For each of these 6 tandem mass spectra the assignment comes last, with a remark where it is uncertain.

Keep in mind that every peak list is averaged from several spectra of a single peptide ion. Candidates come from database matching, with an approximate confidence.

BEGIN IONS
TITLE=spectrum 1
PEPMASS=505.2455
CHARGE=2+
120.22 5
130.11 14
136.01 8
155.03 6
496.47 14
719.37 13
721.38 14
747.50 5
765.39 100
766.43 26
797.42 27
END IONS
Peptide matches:
1) DETAEGFLK | 0.60
2) none of these | 0.40
Fragment assignments:
| m/z | ion |
|---|---|
| 120.22 | Imm-F |
| 130.11 | y1-NH3 |
| 496.47 | p-H2O^2 |
| 747.50 | y7-H2O |
| 765.39 | y7 |
| 766.43 | y7 13C |

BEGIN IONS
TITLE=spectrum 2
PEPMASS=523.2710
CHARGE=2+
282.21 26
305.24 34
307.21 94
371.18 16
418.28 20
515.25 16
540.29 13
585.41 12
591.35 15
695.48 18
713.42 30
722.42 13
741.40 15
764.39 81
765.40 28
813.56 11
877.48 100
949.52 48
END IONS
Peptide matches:
1) PALC(+57.02)DALASK | 0.90
Modifications: carbamidomethylation on C4
Elemental formula: C44H76N12O15S
Fragment assignments:
| m/z | ion |
|---|---|
| 282.21 | b3 |
| 305.24 | y3 |
| 418.28 | y4 |
| 515.25 | p-NH3^2 |
| 540.29 | b5-NH3 |
| 713.42 | a7 |
| 741.40 | b7 |
| 764.39 | y7 |
| 765.40 | y7 13C |
| 877.48 | y8 |

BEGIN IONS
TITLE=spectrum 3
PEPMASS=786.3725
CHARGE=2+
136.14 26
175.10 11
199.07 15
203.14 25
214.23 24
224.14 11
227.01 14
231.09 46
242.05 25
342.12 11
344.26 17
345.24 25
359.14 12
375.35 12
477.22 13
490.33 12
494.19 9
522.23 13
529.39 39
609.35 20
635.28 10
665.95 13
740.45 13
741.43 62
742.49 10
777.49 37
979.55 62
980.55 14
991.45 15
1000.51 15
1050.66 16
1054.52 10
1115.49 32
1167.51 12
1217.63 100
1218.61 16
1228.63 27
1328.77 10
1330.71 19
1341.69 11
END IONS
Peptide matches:
1) QDDYAPNYFLPTK | 0.90
Modifications: none
Elemental formula: C73H102N16O23
Fragment assignments:
| m/z | ion |
|---|---|
| 136.14 | Imm-Y |
| 227.01 | b2-NH3 |
| 231.09 | y2-NH3 |
| 342.12 | b3-NH3 |
| 345.24 | y3 |
| 359.14 | b3 |
| 490.33 | y8^2 |
| 494.19 | a4 |
| 522.23 | b4 |
| 777.49 | p-H2O^2 |
| 979.55 | y8 |
| 980.55 | y8 13C |
| 1050.66 | y9 |
| 1328.77 | y11 |

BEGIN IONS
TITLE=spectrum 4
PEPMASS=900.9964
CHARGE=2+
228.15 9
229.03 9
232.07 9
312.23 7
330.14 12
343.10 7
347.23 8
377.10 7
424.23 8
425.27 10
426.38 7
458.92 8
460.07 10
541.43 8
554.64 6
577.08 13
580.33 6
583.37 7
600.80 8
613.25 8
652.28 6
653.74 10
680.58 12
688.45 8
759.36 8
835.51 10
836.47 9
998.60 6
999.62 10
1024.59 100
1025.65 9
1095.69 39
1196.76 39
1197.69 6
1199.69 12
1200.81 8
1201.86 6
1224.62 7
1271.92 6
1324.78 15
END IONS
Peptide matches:
1) LDTFQTAPLQLILDGR | 0.99
Modifications: none
Elemental formula: C81H133N21O25
Fragment assignments:
| m/z | ion |
|---|---|
| 229.03 | b2 |
| 232.07 | y2 |
| 312.23 | b3-H2O |
| 330.14 | b3 |
| 347.23 | y3 |
| 460.07 | y4 |
| 577.08 | a5 |
| 688.45 | b6-H2O |
| 759.36 | b7-H2O |
| 835.51 | y15-H2O^2 |
| 1024.59 | y9 |
| 1025.65 | y9 13C |
| 1095.69 | y10 |
| 1196.76 | y11 |
| 1197.69 | y11 13C |
| 1324.78 | y12 |

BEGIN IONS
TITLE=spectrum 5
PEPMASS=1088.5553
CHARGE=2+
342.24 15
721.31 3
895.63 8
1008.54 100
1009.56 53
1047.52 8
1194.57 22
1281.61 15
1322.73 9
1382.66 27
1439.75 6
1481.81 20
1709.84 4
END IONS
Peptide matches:
1) Q(-17.03)EIIDIVTSWPGVSGAHDLR | 0.90
Modifications: cyclisation to pyroglutamate on Q1
Elemental formula: C97H150N26O31
Fragment assignments:
| m/z | ion |
|---|---|
| 895.63 | b8 |
| 1008.54 | y10 |
| 1009.56 | y10 13C |
| 1194.57 | y11 |
| 1281.61 | y12 |
| 1322.73 | b12 |
| 1382.66 | y13 |
| 1481.81 | y14 |
| 1709.84 | y16 |

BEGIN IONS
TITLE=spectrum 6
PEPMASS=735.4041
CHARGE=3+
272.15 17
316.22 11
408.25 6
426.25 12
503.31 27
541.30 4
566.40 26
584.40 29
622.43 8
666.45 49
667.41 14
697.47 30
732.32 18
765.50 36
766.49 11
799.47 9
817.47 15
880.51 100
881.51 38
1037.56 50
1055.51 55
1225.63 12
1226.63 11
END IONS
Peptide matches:
1) PIIPYIEGDGIGVDVTPAML(+6.02)K | 0.90
Modifications: a heavy SILAC label on L20
Elemental formula: C95[13C]6H164N22O30S
Fragment assignments:
| m/z | ion |
|---|---|
| 566.40 | b5-H2O or y11-H2O^2 |
| 584.40 | b5 |
| 666.45 | y6 |
| 667.41 | y6 13C |
| 697.47 | b6 |
| 765.50 | y7 |
| 766.49 | y7 13C |
| 880.51 | y8 |
| 881.51 | y8 13C |
| 1037.56 | b10-H2O |
| 1055.51 | b10 |
| 1225.63 | b12 |
| 1226.63 | b12 13C |

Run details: The sample under study is from Escherichia coli. Method used for fragmentation: HCD. MS2 resolution: low (0.5 m/z tolerance).